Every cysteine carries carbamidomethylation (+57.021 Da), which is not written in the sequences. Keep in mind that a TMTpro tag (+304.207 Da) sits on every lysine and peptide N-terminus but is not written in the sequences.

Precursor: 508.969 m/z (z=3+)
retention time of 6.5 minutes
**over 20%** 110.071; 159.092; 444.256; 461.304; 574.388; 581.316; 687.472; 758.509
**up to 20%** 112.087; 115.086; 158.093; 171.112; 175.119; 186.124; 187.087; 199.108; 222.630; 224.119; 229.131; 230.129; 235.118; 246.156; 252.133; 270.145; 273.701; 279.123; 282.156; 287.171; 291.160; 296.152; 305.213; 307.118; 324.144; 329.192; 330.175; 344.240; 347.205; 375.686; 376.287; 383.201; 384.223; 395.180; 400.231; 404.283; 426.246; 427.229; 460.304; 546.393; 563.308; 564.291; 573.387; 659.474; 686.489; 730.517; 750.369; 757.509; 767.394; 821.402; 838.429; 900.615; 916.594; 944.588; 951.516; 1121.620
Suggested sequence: VGIIAWHPTAR (0.99)
Explained intensity: 93%
Cleavages seen: 10 of 10
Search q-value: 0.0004
From protein: Coronin-1B (CORO1B, Q9BR76)
Location: 135-145
Marked peaks: imm(H) at 110.071, imm(R-17) at 112.087, y1-17 at 158.093, imm(W) at 159.092, internal GI at 171.112, y1 at 175.119, internal PT at 199.108, y4^2 at 222.630, y2-17 at 229.131, internal HP at 235.118, y2 at 246.156, internal PTA-18 at 252.133, internal PTA at 270.145, y5-18^2 at 282.156, y5^2 at 291.160, internal WH-28 at 296.152, intact tag at 305.213, internal WH at 324.144, y3-18 at 329.192, y3-17 at 330.175, y3 at 347.205, y6-17^2 at 375.686, a1 at 376.287, internal AWH at 395.180, b1 at 404.283, y4-18 at 426.246, y4-17 at 427.229, y4 at 444.256, b2 at 461.304, a3 at 546.393, y5-18 at 563.308, y5-17 at 564.291, b3 at 574.388, y5 at 581.316, a4 at 659.474, b4 at 687.472, a5 at 730.517, y6-17 at 750.369, b5 at 758.509, y6 at 767.394, y7-17 at 821.402, y7 at 838.429, a6 at 916.594, b6 at 944.588, y8 at 951.516, y10 at 1121.620

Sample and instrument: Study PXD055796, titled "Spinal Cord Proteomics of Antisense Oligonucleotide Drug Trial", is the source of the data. Organism(s): Homo sapiens. Conditions of this sample: run type: fraction series; material: spinal cord tissue; extract: high-pH reversed-phase peptide fraction; fraction: 28. Proteolysis was carried out with trypsin. The measurements used Orbitrap Astral as the mass spectrometer and HCD for fragmentation.